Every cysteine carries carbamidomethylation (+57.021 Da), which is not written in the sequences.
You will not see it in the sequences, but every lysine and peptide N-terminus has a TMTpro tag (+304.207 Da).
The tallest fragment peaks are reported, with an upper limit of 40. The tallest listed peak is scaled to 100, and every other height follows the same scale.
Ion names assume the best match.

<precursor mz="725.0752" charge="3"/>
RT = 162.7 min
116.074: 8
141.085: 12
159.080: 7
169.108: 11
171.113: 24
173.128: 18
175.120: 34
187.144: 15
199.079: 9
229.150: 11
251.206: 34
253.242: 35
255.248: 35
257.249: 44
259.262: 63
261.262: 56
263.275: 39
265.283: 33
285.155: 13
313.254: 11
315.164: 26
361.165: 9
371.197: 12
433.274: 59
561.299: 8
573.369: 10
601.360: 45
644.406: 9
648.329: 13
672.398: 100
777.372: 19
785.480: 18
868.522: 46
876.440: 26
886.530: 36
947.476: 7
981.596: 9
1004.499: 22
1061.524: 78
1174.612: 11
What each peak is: LG internal at 171.113 | y(1)+ at 175.120 | GGAV internal at 285.155 | b(1)+ at 433.274 | y(5)+ at 561.299 | a(3)+ at 573.369 | b(3)+ at 601.360 | a(4)+ at 644.406 | y(6)+ at 648.329 | b(4)+ at 672.398 | y(7)+ at 777.372 | b(5)+ at 785.480 | b(6)-H2O+ at 868.522 | y(8)+ at 876.440 | b(6)+ at 886.530 | y(9)+ at 947.476 | b(7)-H2O+ at 981.596 | y(10)+ at 1004.499 | y(11)+ at 1061.524 | y(12)+ at 1174.612
Matches:
#1 QPAAITLLGGAVESLSADR | 99%
Modifications: only the fixed ones

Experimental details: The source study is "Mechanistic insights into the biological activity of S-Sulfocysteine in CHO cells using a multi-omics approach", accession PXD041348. Species sampled: Cricetulus griseus. Recorded for this sample: run type: fraction series; strain: CHO-K1 GS; material: cells; extract: tryptic peptides, high pH reversed-phase fraction; fraction: fraction 3. Proteolysis was carried out with trypsin. Data acquired on timsTOF Pro.